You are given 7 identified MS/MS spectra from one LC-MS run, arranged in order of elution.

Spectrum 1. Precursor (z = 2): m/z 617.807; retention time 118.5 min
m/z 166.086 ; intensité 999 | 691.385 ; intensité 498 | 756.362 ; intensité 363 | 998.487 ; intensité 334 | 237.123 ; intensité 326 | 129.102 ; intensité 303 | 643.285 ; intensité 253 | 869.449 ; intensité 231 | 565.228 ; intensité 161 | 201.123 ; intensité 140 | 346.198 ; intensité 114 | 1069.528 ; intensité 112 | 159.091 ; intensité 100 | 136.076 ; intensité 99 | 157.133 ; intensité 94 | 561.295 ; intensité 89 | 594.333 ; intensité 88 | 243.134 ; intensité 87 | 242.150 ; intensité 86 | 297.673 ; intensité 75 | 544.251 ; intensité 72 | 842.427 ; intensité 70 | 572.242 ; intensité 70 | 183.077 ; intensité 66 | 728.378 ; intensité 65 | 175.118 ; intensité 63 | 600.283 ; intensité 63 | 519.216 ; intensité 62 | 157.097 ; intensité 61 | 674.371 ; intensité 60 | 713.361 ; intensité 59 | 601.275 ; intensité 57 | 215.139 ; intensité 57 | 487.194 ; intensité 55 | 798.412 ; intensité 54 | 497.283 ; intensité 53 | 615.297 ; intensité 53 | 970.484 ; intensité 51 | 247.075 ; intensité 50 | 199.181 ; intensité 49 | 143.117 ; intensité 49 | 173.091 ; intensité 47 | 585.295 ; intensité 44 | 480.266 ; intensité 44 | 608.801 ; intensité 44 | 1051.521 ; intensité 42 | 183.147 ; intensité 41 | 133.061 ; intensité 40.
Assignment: GVDYHALLEAF [high]
Elemental formula: C58H83N13O17 | Calculated mass: 1233.6030 Da | Matched intensity: 58% | Peptide ends: one end was not made by the enzyme
Explained peaks:
y1: 166.09
y2: 237.12
b2: 157.10
b5: 572.24
b6: 643.29
b7: 756.36
b8: 869.45
b9: 998.49
b10: 1069.53
b10-H2O: 1051.52
a2: 129.10
a5: 544.25
parent-H2O++: 608.80
internal LE-CO: 215.14
internal LE: 243.13
internal DYHA: 487.19
imm Y: 136.08

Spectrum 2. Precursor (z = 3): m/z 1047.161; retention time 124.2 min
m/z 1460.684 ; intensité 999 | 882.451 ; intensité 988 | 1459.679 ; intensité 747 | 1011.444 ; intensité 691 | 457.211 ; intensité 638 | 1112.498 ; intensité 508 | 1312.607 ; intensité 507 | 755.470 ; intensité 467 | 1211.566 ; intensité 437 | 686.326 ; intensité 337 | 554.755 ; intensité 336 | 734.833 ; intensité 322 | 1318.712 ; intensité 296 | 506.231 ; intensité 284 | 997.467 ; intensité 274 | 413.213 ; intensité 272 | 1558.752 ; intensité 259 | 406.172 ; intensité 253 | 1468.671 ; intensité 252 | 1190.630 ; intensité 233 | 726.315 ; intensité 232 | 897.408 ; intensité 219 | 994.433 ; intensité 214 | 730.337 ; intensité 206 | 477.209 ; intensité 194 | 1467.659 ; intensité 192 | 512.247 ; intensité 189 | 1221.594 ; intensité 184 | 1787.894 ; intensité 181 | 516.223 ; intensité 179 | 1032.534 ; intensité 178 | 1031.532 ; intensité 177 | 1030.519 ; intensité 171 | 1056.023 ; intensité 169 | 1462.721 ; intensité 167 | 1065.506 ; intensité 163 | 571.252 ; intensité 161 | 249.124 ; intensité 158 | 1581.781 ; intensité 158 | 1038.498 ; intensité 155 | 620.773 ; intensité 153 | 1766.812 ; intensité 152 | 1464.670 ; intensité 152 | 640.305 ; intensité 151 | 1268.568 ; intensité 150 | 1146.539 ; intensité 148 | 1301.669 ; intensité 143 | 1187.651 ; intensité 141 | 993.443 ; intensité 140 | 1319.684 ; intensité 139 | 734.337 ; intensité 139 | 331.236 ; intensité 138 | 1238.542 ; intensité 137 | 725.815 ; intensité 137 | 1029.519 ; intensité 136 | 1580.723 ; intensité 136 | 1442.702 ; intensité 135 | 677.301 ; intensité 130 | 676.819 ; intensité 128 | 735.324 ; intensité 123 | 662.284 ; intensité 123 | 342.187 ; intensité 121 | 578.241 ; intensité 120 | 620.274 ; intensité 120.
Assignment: QAGPSAQQENPMLDLVFTVDDPVSWHEK via the M+1 peak [high]
Elemental formula: C138H208N36O46S | Calculated mass: 3137.4764 Da | Matched intensity: 54%
Explained peaks:
y3: 413.21
y5: 686.33
y7: 882.45
y8: 997.47
y9: 1112.50
y10: 1211.57
y11: 1312.61
y12: 1459.68
y12++: 730.34
y13: 1558.75
b6: 512.25
b7: 640.31
b9: 897.41
b10: 1011.44
b14: 1467.66
b15: 1580.72
y18-NH3++: 1056.02
b10-H2O: 993.44
b10-NH3: 994.43
internal FT: 249.12
internal PMLD: 457.21
y12 isotope: 1460.68
b14 isotope: 1468.67

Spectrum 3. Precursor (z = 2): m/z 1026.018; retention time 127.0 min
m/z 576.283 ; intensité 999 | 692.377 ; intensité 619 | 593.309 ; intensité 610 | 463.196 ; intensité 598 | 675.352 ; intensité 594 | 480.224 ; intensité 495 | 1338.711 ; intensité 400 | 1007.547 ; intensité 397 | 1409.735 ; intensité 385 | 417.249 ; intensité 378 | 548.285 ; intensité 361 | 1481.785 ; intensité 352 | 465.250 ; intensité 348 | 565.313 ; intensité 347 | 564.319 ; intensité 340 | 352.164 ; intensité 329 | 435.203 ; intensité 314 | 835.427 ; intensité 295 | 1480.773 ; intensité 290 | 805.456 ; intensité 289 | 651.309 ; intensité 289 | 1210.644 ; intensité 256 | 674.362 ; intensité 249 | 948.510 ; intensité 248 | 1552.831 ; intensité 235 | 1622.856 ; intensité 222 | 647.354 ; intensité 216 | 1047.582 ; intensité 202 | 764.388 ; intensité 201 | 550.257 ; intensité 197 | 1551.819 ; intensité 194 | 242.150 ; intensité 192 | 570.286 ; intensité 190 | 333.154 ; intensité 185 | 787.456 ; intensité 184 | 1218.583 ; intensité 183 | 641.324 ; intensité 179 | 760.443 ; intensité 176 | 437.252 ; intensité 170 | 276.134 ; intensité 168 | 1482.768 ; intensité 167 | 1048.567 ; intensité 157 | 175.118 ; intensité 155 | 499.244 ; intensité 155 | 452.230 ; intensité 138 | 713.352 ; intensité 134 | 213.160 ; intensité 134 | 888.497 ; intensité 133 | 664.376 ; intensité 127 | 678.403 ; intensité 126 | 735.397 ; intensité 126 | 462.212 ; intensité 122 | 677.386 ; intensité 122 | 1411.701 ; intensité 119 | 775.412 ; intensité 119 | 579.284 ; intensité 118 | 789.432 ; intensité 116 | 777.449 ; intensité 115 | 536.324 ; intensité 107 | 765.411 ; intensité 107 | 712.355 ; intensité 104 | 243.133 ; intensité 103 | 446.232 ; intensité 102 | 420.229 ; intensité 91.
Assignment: ADLQAAAAQYVLALTGSSSGR via the M+1 peak [fairly high]
Elemental formula: C87H144N26O31 | Calculated mass: 2049.0491 Da | Matched intensity: 30%
Explained peaks:
y1: 175.12
y6: 550.26
y7: 651.31
y8: 764.39
y9: 835.43
y10: 948.51
y11: 1047.58
y12: 1210.64
y13: 1338.71
y14: 1409.74
y15: 1480.77
y16: 1551.82
y17: 1622.86
b5: 499.24
b6: 570.29
b7: 641.32
b8: 712.36
b8 isotope: 713.35
y15 isotope: 1481.79
y16 isotope: 1552.83

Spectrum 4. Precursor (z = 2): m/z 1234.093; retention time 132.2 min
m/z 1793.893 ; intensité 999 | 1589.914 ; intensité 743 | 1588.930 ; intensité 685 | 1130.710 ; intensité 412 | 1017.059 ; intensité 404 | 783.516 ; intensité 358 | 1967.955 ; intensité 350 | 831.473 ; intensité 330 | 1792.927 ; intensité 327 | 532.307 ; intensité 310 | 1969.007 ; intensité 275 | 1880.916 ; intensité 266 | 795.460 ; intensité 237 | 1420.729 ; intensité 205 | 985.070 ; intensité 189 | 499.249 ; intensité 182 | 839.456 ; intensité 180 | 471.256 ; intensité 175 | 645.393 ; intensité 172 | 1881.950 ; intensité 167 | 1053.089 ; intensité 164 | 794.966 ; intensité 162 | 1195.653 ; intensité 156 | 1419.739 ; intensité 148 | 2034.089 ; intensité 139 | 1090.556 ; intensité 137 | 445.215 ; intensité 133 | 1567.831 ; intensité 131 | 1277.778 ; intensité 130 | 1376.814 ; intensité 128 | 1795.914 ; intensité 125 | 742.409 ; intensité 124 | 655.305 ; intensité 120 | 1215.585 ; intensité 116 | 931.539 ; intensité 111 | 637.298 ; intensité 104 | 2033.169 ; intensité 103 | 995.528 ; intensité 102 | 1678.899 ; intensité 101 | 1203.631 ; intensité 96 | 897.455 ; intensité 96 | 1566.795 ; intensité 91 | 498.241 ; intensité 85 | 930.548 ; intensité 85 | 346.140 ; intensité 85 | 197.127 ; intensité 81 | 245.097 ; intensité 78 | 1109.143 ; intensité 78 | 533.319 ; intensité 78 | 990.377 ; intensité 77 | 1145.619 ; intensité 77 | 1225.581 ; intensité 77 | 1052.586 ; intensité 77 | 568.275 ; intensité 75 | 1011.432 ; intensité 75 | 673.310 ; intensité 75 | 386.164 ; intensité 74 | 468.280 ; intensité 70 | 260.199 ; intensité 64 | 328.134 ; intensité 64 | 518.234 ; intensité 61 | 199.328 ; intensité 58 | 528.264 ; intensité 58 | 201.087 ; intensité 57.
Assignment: AAEGGLSSPEFSELC(+57.02)VWLGSQIK via the M+2 peak [fairly high]
Elemental formula: C109H169N27O36S | Calculated mass: 2464.1944 Da | Matched intensity: 21%
Explained peaks:
y2: 260.20
y5: 532.31
y6: 645.39
y7: 831.47
y8: 930.55
y9: 1090.56
y12: 1419.74
y13: 1566.80
y15: 1792.93
b5: 386.16
b6: 499.25
b8: 673.31
b7-H2O: 568.28
b8-H2O: 655.31
a6: 471.26

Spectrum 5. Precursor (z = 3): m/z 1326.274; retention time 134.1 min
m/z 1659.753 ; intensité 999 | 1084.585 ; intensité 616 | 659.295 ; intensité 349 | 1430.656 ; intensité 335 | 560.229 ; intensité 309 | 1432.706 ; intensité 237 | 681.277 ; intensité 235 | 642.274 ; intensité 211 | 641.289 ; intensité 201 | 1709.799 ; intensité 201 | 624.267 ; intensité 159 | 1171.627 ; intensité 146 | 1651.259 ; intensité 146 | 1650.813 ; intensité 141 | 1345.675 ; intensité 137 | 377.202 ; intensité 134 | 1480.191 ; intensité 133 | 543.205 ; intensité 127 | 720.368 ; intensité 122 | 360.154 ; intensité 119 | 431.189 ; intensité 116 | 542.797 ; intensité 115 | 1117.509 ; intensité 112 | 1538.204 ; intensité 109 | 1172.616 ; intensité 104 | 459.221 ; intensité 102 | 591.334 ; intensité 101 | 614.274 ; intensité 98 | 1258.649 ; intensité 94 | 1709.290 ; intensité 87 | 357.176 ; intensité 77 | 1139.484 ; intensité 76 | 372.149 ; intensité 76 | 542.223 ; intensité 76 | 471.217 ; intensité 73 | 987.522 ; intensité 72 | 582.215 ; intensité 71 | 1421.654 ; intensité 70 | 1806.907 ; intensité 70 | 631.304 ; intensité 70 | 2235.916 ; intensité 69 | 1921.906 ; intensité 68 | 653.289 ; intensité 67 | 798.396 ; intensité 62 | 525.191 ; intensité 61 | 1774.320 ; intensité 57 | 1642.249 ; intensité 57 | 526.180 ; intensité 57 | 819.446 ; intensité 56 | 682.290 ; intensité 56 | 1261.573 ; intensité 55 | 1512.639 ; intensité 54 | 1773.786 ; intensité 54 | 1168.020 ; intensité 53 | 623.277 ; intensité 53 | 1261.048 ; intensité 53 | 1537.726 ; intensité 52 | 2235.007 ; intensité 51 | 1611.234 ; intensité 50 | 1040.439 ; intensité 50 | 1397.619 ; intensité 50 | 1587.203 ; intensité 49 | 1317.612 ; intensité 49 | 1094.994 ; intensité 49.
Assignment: TSNQEVPFDVPELWFEDDSSSLSSSSPPAVETITEK plus a sodium ion in place of a proton (+21.982 Da), site not determined [fairly high]
Explained peaks:
y3: 377.20
y5: 591.33
y6: 720.37
y7: 819.45
y9: 987.52
y10: 1084.59
y10++: 542.80
y11: 1171.63
y12: 1258.65
y13: 1345.68
y14: 1432.71
y18: 1806.91
y19: 1921.91
y22++: 1168.02
y23++: 1261.05
y24++: 1317.61
y26++: 1430.66
y27++: 1480.19
y28++: 1537.73
y29++: 1611.23
y30++: 1659.75
y31++: 1709.29
y32++: 1773.79
b4: 431.19
b5: 560.23
b6: 659.30
b10: 1117.51
y26-H2O++: 1421.65
y30-NH3++: 1651.26
b5-H2O: 542.22
b5-NH3: 543.21
b6-H2O: 641.29
b6-NH3: 642.27
a6: 631.30
internal QEV: 357.18
internal PFD: 360.15
internal NQE: 372.15
internal VPFD: 459.22
internal NQEV: 471.22
y31++ isotope: 1709.80

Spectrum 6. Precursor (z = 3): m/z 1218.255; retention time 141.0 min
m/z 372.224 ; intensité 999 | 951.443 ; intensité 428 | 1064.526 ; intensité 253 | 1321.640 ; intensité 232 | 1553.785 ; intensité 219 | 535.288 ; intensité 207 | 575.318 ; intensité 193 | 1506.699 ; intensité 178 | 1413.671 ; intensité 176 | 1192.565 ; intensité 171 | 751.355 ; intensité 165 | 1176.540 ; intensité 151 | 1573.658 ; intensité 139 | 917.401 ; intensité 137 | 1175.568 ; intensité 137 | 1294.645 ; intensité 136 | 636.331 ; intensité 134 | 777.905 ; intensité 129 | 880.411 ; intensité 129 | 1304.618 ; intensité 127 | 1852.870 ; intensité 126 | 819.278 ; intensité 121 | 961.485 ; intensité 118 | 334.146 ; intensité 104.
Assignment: FKVEAPEEYSLFLFVDETWQQLAEDTYPQK via the M+2 peak [fairly high]
Elemental formula: C171H244N36O53 | Calculated mass: 3649.7504 Da | Matched intensity: 68%
Explained peaks:
y3: 372.22
y4: 535.29
y5: 636.33
y6: 751.36
y7: 880.41
y8: 951.44
y9: 1064.53
y10: 1192.57
y12: 1506.70
b5: 575.32
b13: 1553.79
y10-NH3: 1175.57
y15-H2O++: 917.40

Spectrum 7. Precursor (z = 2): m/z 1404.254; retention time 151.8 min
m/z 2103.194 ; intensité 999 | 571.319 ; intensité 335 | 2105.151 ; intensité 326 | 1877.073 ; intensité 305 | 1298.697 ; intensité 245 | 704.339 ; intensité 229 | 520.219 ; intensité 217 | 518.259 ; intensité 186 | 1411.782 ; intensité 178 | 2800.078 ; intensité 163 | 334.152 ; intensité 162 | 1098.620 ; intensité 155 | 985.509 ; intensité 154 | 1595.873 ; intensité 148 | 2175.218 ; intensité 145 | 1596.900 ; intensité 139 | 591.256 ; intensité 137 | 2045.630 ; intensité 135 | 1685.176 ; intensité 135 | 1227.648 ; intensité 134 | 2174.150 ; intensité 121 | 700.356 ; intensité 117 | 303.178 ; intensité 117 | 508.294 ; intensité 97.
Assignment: FWADLAPEPLAALLAELATLEPDALR via the M+1 peak [fairly high]
Elemental formula: C131H204N30O38 | Calculated mass: 2805.4953 Da | Matched intensity: 64%
Explained peaks:
y5: 571.32
y6: 700.36
y10: 1098.62
y11: 1227.65
y12: 1298.70
y13: 1411.78
y15: 1595.87
y18: 1877.07
y20: 2103.19
b2: 334.15
b4: 520.22
b6: 704.34

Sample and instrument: Species of origin: Cricetulus griseus. Sample conditions: strain: CHO-K1 (monoclonal antibody producing); material: cells; medium: SFM-II; treatment: temperature shift to 31 °C. The proteins had been digested by trypsin. Acquisition details: instrument Orbitrap Eclipse, fragmentation HCD.